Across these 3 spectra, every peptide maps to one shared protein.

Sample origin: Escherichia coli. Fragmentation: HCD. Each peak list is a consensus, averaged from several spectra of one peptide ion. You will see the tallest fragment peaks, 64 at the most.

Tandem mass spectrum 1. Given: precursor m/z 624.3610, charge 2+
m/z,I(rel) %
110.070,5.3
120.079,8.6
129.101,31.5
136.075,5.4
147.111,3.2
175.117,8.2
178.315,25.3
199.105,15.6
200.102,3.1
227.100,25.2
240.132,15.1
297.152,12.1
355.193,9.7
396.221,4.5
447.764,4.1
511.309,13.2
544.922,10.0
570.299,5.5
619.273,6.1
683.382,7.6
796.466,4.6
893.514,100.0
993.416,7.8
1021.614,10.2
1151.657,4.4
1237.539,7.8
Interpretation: PEKPLLFTFR
How sure: very strong
Fragment ions: 120.079 = imm(F), 175.117 = y1, 199.105 = a2, 227.100 = b2, 355.193 = b3, 511.309 = y8^2, 570.299 = y4, 683.382 = y5, 796.466 = y6, 893.514 = y7, 1021.614 = y8

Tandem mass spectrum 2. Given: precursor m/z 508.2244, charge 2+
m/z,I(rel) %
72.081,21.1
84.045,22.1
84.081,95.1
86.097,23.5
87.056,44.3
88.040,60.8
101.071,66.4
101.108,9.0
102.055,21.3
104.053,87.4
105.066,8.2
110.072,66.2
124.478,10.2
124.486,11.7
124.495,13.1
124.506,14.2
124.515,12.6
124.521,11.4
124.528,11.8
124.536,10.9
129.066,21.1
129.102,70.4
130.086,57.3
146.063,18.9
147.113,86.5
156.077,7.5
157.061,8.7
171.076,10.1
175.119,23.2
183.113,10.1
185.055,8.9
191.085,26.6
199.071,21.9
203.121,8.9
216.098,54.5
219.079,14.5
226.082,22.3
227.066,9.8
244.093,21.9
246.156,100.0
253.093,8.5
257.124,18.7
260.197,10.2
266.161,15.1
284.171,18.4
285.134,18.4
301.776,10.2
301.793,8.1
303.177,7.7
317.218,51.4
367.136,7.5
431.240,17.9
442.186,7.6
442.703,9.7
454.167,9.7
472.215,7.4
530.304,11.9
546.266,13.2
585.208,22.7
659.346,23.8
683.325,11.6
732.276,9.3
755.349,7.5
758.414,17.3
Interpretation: MSNHDFHK
How sure: very strong
Fragment ions: 84.081 = imm(K-NH3), 87.056 = imm(N), 88.040 = imm(D), 101.108 = imm(K), 104.053 = imm(M), 110.072 = imm(H), 129.102 = y1-H2O, 130.086 = y1-NH3, 147.113 = y1, 191.085 = a2, 219.079 = b2, 266.161 = y2-H2O, 284.171 = y2, 367.136 = internal NHD, 431.240 = y3, 442.703 = y7^2, 454.167 = internal SNHD, 546.266 = y4, 585.208 = b5, 683.325 = y5, 732.276 = b6

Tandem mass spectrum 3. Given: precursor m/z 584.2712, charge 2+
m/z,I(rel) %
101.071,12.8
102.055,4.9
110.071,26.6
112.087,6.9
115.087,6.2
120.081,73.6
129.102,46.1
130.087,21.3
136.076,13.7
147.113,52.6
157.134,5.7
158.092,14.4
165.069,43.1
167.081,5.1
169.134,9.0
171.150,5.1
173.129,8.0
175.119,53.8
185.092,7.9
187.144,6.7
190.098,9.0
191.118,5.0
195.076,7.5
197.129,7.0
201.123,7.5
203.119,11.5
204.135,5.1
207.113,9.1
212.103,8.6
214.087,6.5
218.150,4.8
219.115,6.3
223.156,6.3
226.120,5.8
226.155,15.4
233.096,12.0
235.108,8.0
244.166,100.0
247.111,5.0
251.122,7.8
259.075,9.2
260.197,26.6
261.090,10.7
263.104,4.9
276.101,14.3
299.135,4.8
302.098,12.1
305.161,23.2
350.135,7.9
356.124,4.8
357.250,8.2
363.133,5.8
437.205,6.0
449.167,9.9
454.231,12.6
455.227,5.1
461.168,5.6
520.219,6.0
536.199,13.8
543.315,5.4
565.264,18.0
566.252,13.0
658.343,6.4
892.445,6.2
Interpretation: M[Oxidation]QSFDADIPK
How sure: very strong
Fragment ions: 101.071 = imm(Q), 120.081 = imm(F), 129.102 = y1-H2O, 130.087 = y1-NH3, 147.113 = y1, 212.103 = b2-CH4SO, 226.155 = y2-H2O, 244.166 = y2, 259.075 = b2-NH3, 276.101 = b2, 299.135 = b3-CH4SO, 302.098 = internal DAD, 350.135 = internal SFD, 357.250 = y3, 363.133 = b3, 449.167 = internal FDAD, 543.315 = y5, 658.343 = y6, 892.445 = y8

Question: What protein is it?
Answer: 3-dehydroquinate dehydratase (aroD, P05194).

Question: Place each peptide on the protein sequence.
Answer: PEKPLLFTFR (73-82), MSNHDFHK (140-147), MQSFDADIPK (161-170).

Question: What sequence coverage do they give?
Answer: 28 of 252 residues (11%).